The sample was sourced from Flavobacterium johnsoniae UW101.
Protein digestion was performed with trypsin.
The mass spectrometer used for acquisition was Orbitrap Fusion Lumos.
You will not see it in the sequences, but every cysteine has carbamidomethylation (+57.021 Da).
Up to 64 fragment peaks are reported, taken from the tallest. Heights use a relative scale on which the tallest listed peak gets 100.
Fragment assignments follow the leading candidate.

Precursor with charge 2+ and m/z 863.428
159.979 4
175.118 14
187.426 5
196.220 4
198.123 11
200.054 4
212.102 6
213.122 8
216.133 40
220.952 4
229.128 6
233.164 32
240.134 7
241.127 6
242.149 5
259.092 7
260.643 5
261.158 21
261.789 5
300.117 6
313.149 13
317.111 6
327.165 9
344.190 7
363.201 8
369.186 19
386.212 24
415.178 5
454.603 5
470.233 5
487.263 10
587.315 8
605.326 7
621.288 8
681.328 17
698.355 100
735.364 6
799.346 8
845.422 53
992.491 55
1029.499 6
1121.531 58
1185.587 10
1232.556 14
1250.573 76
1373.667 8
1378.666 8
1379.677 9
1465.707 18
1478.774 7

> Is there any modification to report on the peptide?
Negative.

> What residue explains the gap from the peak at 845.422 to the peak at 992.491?
They sit 147.069 apart, and that matches phenylalanine (F) (residue mass 147.068).

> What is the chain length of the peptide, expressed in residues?
It contains 14 residues.

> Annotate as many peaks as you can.
y1 +R 175.118; y3 +PN 386.212; y4 +T 487.263; y6 +PN 698.355; y7 +F 845.422; y8 +F 992.491; y9 +E 1121.531; y10 +E 1250.573; y11 +K 1378.666; y12 +S 1465.707; b2 +LF 261.158; b5 +SKE 605.326; y3-NH3 369.186; y4-NH3 470.233; y6-NH3 681.328; y10-H2O 1232.556; b5-H2O 587.315; a2 233.164; internal SK-H2O 198.123; internal PN 212.102; internal SK 216.133; internal EE 259.092; internal PNT 313.149; internal FSK 363.201; y11 M+1 1379.677

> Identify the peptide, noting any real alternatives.
LFSKEEFFPNTPNR
Est. probability: 99%
Lower-ranked matches: none found

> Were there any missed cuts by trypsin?
No cut occurred after K4, so the count is 1.

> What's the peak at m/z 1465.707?
Identity of m/z 1465.707: y12 - the last 12 residues (SKEEFFPNTPNR), charge 1+.